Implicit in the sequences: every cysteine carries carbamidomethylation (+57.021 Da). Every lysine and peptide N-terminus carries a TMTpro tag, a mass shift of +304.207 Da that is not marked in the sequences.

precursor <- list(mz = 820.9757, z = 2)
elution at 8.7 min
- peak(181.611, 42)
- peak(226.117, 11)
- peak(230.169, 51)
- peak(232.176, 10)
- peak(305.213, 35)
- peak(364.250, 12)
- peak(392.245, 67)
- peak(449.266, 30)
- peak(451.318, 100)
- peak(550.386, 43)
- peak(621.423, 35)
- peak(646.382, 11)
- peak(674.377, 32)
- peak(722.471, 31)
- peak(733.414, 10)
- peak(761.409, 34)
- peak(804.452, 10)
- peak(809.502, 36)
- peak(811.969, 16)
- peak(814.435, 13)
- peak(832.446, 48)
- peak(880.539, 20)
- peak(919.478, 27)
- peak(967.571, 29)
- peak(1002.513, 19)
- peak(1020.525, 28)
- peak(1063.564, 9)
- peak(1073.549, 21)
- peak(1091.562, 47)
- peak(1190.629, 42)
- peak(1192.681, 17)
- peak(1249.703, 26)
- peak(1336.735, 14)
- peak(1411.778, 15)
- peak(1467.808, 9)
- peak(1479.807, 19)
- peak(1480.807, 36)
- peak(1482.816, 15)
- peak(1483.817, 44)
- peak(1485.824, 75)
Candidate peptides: {"SGPQSASTAVK": "99%"}
Modifications: only the fixed ones; Chemical formula: C58[13C]14H123N15[15N]4O23; Precursor error: -1.3 ppm; Share of listed intensity explained: 72%; Protein: Death-inducer obliterator 1 (DIDO1, Q9BTC0); Position in protein: 123-133; Species: Homo sapiens; Measured neutral mass: 1639.937 Da; Residues the ladder does not order: P3-Q4
Matched peaks:
int(PQ)	226.117
intact tag	305.213
a1	364.250
b1	392.245
b2	449.266
y1	451.318
y2	550.386
y3	621.423
a4	646.382
b4	674.377
y4	722.471
a5	733.414
b5	761.409
a6	804.452
y5	809.502
prec-H2O++	811.969
b6-H2O	814.435
b6	832.446
y6	880.539
b7	919.478
y7	967.571
b8-H2O	1002.513
b8	1020.525
a9	1063.564
b9-H2O	1073.549
b9	1091.562
b10	1190.629
y9	1192.681
y10	1249.703

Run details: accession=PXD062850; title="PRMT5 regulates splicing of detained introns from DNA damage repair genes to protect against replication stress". Species of origin: Homo sapiens. The sample: material: Merkel cell carcinoma cells. The proteins were cleaved with trypsin. Instrument: Orbitrap Eclipse; fragmentation: HCD.